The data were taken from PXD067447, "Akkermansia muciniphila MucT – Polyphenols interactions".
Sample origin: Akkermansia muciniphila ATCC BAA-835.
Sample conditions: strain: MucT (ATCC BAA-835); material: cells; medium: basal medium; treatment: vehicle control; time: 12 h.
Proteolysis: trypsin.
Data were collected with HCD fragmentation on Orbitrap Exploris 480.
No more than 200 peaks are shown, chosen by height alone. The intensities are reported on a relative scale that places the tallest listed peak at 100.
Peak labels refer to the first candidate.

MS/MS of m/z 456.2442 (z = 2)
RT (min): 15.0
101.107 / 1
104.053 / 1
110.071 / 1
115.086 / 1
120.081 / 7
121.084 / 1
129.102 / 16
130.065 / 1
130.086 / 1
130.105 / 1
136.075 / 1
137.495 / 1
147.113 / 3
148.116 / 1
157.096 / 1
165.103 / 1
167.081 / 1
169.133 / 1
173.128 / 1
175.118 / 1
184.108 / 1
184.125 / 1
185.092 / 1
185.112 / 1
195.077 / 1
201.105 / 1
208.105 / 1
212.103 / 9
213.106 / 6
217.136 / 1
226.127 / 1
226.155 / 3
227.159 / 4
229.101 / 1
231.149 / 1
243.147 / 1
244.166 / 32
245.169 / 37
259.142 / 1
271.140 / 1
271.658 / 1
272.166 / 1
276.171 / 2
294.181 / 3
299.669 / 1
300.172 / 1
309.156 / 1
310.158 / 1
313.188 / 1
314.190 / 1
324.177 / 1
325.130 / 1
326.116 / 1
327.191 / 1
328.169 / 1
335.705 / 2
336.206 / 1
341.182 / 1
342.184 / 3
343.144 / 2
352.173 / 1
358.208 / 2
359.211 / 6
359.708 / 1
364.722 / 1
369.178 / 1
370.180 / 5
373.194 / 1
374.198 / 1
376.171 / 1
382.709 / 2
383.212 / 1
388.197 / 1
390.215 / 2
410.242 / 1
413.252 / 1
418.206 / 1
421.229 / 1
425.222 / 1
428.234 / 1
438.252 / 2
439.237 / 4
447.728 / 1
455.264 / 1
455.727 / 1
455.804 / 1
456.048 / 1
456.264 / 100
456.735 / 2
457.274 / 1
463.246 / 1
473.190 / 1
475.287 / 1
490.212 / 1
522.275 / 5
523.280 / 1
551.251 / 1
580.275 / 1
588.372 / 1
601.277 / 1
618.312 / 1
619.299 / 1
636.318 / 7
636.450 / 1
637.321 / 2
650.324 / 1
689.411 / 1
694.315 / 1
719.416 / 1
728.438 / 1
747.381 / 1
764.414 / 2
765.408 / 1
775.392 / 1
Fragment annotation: [(147.11, "y1 +K"), (294.18, "y2 +F"), (425.22, "y3 +M"), (522.28, "y4 +P"), (636.32, "y5 +N"), (764.41, "y6 +K"), (382.71, "y6(2+)"), (276.17, "b2 +FK"), (390.22, "b3 +N"), (618.31, "b5 +PM"), (129.10, "y1-18"), (130.09, "y1-17"), (747.38, "y6-17"), (374.20, "y6-17(2+)"), (259.14, "b2-17"), (601.28, "b5-17"), (447.73, "precursor-17(2+)"), (343.14, "int NPM"), (376.17, "int PMF"), (490.21, "int NPMF"), (101.11, "imm. K"), (104.05, "imm. M"), (120.08, "imm. F"), (121.08, "imm. F isotope"), (130.11, "y1-18 isotope"), (148.12, "y1 isotope"), (383.21, "y6(2+) isotope"), (523.28, "y4 isotope"), (637.32, "y5 isotope")]
Call: FKNPMFK (confidence 0.99)
PTMs: none
Theoretical neutral mass: 910.4735 Da
Mass error: +0.4 ppm
Explained intensity: 20%
Bonds covered: 6 of 6
Protein: Peptidyl-prolyl cis-trans isomerase (Amuc_1282, B2URM2)
Protein positions: 163-169
Observed mass: 910.474 Da